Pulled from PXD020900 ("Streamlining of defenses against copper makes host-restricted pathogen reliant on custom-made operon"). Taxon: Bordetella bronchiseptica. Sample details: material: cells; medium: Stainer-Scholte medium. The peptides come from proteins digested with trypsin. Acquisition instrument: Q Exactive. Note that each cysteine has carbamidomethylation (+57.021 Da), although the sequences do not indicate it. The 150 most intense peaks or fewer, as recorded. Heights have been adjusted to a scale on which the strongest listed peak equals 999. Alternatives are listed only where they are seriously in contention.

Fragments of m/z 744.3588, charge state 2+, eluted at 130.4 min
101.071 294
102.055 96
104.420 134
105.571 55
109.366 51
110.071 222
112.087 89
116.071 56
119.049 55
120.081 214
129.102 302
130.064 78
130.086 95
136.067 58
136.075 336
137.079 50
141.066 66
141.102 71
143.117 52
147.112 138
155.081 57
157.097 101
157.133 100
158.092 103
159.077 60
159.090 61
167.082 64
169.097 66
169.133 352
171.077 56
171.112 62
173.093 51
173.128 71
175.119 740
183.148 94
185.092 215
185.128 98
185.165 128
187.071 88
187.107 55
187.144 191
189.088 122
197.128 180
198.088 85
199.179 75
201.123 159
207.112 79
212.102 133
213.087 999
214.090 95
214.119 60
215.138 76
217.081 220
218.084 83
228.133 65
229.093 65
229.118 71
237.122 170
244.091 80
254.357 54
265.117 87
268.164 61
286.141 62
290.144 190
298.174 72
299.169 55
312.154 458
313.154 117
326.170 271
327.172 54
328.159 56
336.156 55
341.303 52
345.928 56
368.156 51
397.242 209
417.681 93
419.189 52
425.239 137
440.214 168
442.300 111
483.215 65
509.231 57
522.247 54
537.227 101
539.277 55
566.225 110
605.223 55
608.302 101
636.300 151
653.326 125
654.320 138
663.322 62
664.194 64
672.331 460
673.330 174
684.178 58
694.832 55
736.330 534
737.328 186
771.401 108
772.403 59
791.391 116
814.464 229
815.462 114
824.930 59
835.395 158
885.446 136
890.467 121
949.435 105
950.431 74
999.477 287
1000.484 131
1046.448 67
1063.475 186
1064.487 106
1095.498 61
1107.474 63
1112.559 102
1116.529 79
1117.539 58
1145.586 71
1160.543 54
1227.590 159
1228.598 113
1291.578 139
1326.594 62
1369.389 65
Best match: VPDINNVGLM[+15.9949]EDR
Assignment confidence: 0.99
Other candidates: none found
Modifications: oxidation on M10; Chemical formula: C61H102N18O23S; Calculated monoisotopic mass: 1486.7086 Da; Precursor mass error: -3.7 ppm; Share of listed intensity explained: 43%; Bond coverage: 11 of 12; Species: Bordetella bronchiseptica; Measured neutral mass: 1486.703 Da
Peak labels:
  175.119 y1
  290.144 y2
  419.189 y3
  566.225 y4
  736.330 y6
  835.395 y7
  949.435 y8
  1063.475 y9
  1291.578 y11
  694.832 y12++
  197.128 b2
  312.154 b3
  425.239 b4
  539.277 b5
  653.326 b6
  158.092 y1-NH3
  672.331 y6-CH4SO
  771.401 y7-CH4SO
  885.446 y8-CH4SO
  999.477 y9-CH4SO
  1046.448 y9-NH3
  1112.559 y10-CH4SO
  1227.590 y11-CH4SO
  522.247 b5-NH3
  636.300 b6-NH3
  791.391 b8-H2O
  169.133 a2
  397.242 a4
  326.170 PDI internal
  328.159 NNV internal
  440.214 PDIN internal
  102.055 immonium E
  112.087 immonium R-NH3
  327.172 PDI internal isotope
  673.330 y6-CH4SO isotope
  737.328 y6 isotope
  772.403 y7-CH4SO isotope
  950.431 y8 isotope
  1000.484 y9-CH4SO isotope
  1064.487 y9 isotope
  1228.598 y11-CH4SO isotope